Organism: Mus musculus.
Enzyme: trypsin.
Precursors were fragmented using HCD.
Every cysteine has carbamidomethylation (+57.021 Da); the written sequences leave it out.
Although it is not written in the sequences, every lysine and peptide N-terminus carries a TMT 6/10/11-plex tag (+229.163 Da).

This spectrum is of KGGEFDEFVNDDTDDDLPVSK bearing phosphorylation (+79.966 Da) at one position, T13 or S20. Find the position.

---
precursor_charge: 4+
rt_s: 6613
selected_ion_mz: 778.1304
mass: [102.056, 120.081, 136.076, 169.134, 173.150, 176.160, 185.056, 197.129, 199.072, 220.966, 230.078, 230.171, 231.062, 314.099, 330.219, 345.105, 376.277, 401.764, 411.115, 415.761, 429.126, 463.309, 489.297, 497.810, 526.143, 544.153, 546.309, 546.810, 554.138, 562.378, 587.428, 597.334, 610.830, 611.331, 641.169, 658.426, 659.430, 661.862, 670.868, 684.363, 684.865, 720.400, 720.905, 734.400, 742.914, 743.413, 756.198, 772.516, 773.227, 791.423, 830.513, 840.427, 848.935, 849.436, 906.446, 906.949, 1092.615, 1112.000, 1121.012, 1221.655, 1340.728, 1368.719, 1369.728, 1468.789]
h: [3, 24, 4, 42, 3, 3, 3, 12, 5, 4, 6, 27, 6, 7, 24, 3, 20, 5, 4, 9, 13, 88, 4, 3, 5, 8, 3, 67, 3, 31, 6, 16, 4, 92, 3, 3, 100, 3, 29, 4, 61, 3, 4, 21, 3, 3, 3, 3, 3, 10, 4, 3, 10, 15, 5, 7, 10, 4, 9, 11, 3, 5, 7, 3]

Site: T13. Peptide: KGGEFDEFVNDDT[Phospho]DDDLPVSK. Placement on T13 fits y(2) at 463.309, y(3) at 562.378 and y(4) at 659.430; placement on S20 does not.

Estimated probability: 99%
Ions assigned:
102.06,imm E
120.08,imm F
169.13,int PV-CO
197.13,int PV
230.08,int ND
230.17,whole tag
231.06,int DD
330.22,y(4)(2+)
345.11,int NDD
376.28,y(1)
415.76,b(4)(2+)
463.31,y(2)
489.30,b(5)(2+)
546.81,b(6)(2+)
562.38,y(3)
587.43,b(1)
611.33,b(7)(2+)
659.43,y(4)
684.87,b(8)(2+)
734.40,b(9)(2+)
772.52,y(5)
791.42,b(10)(2+)
830.51,b(4)
840.43,b(11)-NH3(2+)
848.94,b(11)(2+)
849.44,b(11)(2+) 13C
906.45,b(12)(2+)
906.95,b(12)(2+) 13C
1092.62,b(6)
1221.66,b(7)
1340.73,a(8)
1368.72,b(8)
1369.73,b(8) 13C